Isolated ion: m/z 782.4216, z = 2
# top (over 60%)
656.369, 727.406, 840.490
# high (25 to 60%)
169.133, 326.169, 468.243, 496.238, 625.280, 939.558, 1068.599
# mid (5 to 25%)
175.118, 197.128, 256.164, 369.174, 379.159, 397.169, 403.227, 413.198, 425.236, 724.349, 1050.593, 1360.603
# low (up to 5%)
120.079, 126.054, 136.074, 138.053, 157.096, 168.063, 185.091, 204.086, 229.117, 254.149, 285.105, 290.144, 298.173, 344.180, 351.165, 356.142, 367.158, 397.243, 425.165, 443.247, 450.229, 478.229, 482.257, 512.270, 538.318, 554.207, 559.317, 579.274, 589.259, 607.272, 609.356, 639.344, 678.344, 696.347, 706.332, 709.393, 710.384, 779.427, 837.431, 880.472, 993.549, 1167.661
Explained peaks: 175.118 [y1] | 290.144 [y2] | 403.227 [y3] | 559.317 [y5] | 656.369 [y6] | 727.406 [y7] | 840.490 [y8] | 939.558 [y9] | 1068.599 [y10] | 1167.661 [y11] | 397.169 [b4] | 496.238 [b5] | 625.280 [b6] | 724.349 [b7] | 837.431 [b8] | 639.344 [y6-17] | 709.393 [y7-18] | 710.384 [y7-17] | 1050.593 [y10-18] | 379.159 [b4-18] | 478.229 [b5-18] | 607.272 [b6-18] | 706.332 [b7-18] | 185.091 [a2] | 369.174 [a4] | 468.243 [a5] | 157.096 [int. GV] | 169.133 [int. PV-28] | 197.128 [int. PV] | 229.117 [int. VE] | 254.149 [int. PGV] | 326.169 [int. PVE] | 413.198 [int. SPVE] | 425.236 [int. PVEV] | 482.257 [int. PGVID] | 538.318 [int. PVEVI] | 609.356 [int. PVEVIA]
Ranking:
- [Gln->pyro-Glu]-QTSPVEVIAPGVIDR, probability 99%
Mods: cyclisation to pyroglutamate on the N-terminus; Monoisotopic mass: 1562.8304 Da; Mass error: -1.1 ppm; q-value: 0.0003; Protein match: ATP synthase subunit alpha (atpA, Q9KNH3); Protein positions: 125-139; Species: Vibrio cholerae; Precursor neutral mass: 1562.829 Da; Residues whose order the peaks leave open: Q1-P4, G11-V12

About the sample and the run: The sample under study is from Vibrio cholerae O1 biovar El Tor str. N16961. Experimental condition: material: cell lysate immunoprecipitate; genotype: wild type with empty vector control; treatment: anti-FLAG pull-down; medium: LB; time: mid-log phase. Proteins were subjected to digestion with trypsin. Spectra were acquired by HCD fragmentation; the instrument was Q Exactive Plus.